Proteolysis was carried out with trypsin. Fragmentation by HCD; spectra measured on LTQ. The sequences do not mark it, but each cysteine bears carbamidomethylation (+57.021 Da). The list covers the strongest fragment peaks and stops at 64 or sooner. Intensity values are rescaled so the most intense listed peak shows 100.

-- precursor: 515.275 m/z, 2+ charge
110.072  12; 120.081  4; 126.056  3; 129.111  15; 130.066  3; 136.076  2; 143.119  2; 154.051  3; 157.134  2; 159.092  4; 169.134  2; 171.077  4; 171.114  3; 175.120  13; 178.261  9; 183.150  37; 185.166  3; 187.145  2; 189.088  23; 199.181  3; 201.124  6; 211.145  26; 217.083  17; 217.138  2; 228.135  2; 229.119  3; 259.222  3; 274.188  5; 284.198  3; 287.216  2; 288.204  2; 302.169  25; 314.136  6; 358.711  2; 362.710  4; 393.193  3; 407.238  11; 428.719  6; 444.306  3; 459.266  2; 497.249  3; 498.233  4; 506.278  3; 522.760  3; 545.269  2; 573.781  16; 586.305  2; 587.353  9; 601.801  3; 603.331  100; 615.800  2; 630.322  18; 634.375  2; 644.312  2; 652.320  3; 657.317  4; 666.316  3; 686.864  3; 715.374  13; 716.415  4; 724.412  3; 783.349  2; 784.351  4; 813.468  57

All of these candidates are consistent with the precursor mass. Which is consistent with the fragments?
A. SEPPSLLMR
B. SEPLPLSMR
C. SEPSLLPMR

SEPLPLSMR, option B. Ion types: b and y; matched: 7 for A, 11 for B and 7 for C.

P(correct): 99%
Ion assignments: 175.120 [y1] | 393.193 [y3] | 506.278 [y4] | 603.331 [y5] | 302.169 [y5^2] | 716.415 [y6] | 358.711 [y6^2] | 813.468 [y7] | 407.238 [y7^2] | 217.083 [b2] | 314.136 [b3] | 586.305 [y5-17] | 189.088 [a2] | 183.150 [int. PL-28] | 201.124 [int. LS] | 211.145 [int. PL]